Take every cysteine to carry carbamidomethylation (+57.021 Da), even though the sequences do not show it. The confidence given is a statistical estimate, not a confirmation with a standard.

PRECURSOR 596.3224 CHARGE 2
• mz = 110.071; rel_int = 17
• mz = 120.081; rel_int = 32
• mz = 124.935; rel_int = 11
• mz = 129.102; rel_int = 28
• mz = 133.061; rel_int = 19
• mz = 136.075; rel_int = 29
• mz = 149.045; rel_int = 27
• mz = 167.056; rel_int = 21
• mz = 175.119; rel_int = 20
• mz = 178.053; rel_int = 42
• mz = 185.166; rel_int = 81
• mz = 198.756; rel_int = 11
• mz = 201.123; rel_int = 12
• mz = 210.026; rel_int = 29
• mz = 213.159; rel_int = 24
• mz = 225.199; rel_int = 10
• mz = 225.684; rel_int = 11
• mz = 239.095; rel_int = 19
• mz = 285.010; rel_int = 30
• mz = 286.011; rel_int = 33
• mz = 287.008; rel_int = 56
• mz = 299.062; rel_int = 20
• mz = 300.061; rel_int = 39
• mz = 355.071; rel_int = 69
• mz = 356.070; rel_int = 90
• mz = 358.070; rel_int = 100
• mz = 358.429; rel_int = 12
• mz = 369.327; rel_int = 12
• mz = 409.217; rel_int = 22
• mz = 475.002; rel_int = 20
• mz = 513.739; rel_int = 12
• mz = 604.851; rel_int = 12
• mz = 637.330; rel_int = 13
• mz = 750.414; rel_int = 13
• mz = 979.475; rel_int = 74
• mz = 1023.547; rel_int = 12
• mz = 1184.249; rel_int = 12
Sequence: VINDILDFSR
Certainty: 99%
Precursor mass error: +0.6 ppm
Backbone bonds with an ion: 5 of 9
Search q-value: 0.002
Observed mass: 1190.630 Da
Residues the ladder does not order: V1-I2, N3-D4, L6-D7, F8-S9
Labelled peaks:
120.081 → immonium F
175.119 → y1
185.166 → a2
213.159 → b2
409.217 → y3
637.330 → y5
750.414 → y6
979.475 → y8

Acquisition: Enzyme: trypsin. The spectra were recorded on Orbitrap Fusion. Processing: isotope clusters collapsed and converted to charge 1; other peaks left as measured.